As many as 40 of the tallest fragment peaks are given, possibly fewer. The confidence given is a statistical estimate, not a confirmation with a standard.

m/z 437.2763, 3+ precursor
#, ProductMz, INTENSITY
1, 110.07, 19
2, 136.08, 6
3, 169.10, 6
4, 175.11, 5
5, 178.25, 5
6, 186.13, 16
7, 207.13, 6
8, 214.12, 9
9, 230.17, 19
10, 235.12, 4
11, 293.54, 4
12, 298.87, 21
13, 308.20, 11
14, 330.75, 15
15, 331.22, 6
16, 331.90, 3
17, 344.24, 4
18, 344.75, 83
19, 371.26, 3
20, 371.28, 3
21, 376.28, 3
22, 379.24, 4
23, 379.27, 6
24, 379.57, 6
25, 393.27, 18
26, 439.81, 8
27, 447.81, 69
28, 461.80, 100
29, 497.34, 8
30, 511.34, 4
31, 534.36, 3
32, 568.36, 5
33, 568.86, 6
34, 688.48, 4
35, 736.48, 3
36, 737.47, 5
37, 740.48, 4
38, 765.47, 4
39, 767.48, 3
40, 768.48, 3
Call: [+229.1629]-TK[+229.1629]PHVNVG
P(correct): 98%
Runners-up: none
Chemical formula: C53[13C]8H102N14[15N]2O15; Calculated monoisotopic mass: 1308.7920 Da; Mass error: +11.5 ppm; Share of listed intensity explained: 59%; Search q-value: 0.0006; Protein: Elongation factor Tu (tuf, B8G1W4); Protein positions: 9-16; Peptide ends: one end was not made by the enzyme; Order taken from the database: V7-G8
Annotated peaks: 110.07 = immonium H | 175.11 = y2+ | 186.13 = int VN-CO | 207.13 = int PH-CO | 214.12 = int VN | 230.17 = intact tag | 235.12 = int PH | 331.22 = b1+ | 344.75 = b2++ | 393.27 = b3++ | 461.80 = b4++ | 511.34 = b5++ | 568.36 = b6++ | 568.86 = b6++ isotope | 688.48 = b2+

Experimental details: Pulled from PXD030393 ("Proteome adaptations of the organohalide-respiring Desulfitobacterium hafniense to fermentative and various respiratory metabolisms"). The sample was prepared from Desulfitobacterium hafniense DCB-2. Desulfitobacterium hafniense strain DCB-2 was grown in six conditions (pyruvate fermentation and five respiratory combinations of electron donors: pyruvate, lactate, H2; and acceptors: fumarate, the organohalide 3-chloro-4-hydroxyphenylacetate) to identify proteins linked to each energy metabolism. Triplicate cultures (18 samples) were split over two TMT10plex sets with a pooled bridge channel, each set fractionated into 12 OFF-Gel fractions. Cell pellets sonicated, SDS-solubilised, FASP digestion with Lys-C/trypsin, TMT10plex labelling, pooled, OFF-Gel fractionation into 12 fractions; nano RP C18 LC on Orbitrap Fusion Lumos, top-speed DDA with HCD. Conditions of this sample: strain: DCB-2; material: cells; extract: OFF-Gel peptide fraction; fraction: 11. The peptides come from proteins digested with trypsin. Fragmentation was carried out by HCD, with Orbitrap Fusion Lumos as the instrument.